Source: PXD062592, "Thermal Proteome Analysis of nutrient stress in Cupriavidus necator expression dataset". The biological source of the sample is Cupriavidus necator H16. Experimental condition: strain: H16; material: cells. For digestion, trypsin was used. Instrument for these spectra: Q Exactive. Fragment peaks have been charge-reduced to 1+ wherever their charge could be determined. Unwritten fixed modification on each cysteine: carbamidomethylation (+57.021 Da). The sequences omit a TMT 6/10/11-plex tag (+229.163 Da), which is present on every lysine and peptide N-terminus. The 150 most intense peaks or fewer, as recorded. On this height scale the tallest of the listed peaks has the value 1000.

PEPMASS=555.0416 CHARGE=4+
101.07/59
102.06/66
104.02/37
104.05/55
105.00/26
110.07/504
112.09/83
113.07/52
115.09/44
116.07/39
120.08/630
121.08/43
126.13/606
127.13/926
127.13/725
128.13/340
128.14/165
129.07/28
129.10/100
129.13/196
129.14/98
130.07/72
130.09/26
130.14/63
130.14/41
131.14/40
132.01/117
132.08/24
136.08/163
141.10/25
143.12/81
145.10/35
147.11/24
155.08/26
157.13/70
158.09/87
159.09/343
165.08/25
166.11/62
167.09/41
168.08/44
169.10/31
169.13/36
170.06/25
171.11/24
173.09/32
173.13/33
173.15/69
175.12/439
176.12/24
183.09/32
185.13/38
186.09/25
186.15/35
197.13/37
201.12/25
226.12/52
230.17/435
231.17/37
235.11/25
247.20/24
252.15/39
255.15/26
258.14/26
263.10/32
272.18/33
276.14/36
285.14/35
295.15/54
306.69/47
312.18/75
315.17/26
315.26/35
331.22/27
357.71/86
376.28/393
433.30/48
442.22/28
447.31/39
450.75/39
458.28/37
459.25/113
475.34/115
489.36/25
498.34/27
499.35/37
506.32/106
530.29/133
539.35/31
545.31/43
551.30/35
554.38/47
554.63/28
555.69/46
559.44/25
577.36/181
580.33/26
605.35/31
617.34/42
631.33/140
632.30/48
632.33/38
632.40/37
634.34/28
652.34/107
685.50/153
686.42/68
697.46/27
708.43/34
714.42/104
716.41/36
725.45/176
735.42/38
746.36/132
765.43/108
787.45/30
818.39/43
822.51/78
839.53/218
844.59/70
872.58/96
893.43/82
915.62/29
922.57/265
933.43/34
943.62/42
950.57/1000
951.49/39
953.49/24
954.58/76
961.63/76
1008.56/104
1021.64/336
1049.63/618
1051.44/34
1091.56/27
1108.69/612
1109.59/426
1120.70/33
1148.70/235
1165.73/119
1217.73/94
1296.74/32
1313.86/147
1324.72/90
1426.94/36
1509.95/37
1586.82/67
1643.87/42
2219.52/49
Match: unassigned
Neutral mass: 2216.137 Da